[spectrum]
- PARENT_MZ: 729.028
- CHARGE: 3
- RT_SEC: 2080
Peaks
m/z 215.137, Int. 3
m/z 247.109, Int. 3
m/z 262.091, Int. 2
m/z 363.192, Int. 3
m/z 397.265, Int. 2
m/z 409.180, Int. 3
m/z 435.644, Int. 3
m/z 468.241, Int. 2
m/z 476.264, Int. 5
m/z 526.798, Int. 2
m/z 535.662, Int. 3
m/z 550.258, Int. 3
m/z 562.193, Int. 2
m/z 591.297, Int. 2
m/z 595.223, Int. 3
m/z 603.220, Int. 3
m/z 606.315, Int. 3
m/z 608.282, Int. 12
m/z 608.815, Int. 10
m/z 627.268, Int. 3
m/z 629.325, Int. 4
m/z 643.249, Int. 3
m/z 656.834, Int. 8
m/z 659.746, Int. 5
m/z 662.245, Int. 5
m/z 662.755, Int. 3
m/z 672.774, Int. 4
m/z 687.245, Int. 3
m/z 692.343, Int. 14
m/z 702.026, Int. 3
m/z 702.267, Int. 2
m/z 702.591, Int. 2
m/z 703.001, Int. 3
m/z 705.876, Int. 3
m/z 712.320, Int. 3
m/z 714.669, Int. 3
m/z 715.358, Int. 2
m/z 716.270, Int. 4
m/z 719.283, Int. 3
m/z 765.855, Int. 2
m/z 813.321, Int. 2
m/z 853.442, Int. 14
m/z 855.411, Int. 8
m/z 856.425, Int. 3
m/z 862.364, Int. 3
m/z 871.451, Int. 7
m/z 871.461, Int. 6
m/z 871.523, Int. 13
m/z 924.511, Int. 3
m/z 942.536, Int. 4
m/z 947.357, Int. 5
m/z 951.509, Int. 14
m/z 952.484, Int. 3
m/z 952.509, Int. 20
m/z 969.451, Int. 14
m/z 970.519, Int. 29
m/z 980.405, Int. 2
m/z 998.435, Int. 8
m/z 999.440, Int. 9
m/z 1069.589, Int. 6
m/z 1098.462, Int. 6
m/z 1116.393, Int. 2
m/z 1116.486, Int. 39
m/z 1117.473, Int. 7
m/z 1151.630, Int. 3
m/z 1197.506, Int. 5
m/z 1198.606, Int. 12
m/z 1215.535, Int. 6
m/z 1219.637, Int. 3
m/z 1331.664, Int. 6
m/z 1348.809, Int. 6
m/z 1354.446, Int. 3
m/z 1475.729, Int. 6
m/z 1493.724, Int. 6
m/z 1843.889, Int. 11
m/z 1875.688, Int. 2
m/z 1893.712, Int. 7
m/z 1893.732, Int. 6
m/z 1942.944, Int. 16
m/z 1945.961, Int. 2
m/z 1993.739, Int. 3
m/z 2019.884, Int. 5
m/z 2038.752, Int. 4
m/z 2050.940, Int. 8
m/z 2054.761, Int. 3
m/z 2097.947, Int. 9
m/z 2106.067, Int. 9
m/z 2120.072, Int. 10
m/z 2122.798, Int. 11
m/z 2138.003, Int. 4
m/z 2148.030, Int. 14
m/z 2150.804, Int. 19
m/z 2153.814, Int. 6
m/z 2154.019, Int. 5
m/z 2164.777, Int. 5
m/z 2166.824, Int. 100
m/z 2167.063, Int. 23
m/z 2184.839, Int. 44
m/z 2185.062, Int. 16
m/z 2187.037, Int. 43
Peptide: ELVDKATNVVM[Oxidation]NYSEIESK
Confidence: very strong
Mods: oxidation on M11; Elemental formula: C93H153N23O35S; Monoisotopic mass: 2184.0620 Da; Explained intensity: 33%; Bond coverage: 10 of 18; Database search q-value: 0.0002; Protein: Clathrin interactor 1 (Clint1, Q5SUH6); Protein positions: 9-27; Taxon: Mus musculus; Residues whose order the peaks leave open: E1-L2, D4-N8, S14-E15, E17-K19
Explained peaks: a2 215.14; y3 363.19; y4 476.26; y10++ 608.28; b11++ 608.82; b12-H2O++ 656.83; y6 692.34; b8-H2O 853.44; y7 855.41; y15-NH3++ 856.43; b8 871.45; b9-H2O 952.51; y8 969.45; b9 970.52; b10 1069.59; y9-H2O 1098.46; y9 1116.49; b11-H2O 1198.61; b13-H2O 1475.73; b13 1493.72; y16 1843.89; y17 1942.94; parent 2185.06

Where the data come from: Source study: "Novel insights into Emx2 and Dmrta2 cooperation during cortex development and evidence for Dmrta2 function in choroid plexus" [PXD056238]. The sample material stems from Mus musculus. Proteolytic enzyme: trypsin. The peptides were measured on timsTOF Pro.